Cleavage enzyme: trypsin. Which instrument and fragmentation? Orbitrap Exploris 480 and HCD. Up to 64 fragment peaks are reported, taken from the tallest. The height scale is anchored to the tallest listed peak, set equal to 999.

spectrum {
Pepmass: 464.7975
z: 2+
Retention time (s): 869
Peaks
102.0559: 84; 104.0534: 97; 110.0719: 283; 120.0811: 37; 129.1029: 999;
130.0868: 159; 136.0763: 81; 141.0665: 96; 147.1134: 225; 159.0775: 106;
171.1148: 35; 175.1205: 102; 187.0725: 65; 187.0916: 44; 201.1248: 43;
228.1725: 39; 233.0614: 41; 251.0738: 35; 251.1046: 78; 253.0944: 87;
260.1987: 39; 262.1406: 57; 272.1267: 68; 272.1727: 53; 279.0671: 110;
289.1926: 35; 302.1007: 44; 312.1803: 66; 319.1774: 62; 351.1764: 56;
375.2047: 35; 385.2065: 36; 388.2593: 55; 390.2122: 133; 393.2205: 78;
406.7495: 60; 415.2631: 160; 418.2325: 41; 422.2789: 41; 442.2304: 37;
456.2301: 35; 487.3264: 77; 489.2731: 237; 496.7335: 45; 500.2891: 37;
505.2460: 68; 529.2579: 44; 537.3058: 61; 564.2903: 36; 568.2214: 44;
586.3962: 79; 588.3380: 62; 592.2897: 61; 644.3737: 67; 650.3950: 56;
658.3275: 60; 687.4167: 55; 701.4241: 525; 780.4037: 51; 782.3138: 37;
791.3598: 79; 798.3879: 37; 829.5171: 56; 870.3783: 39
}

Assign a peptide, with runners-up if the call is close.
VKDVVGALK, near certain, 99%

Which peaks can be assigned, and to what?
129.1029 y1-H2O, 130.0868 y1-NH3, 147.1134 y1, 228.1725 b2, 260.1987 y2, 388.2593 y4, 406.7495 y8-NH3++, 415.2631 y8++, 487.3264 y5, 586.3962 y6, 701.4241 y7, 829.5171 y8

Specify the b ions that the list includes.
b2.

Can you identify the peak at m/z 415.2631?
The m/z 415.2631 peak is y8++, meaning the last 8 residues (KDVVGALK), charge 2+.

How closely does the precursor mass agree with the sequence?
The theoretical value, m/z 464.7949, yields a relative error of +5.5 ppm.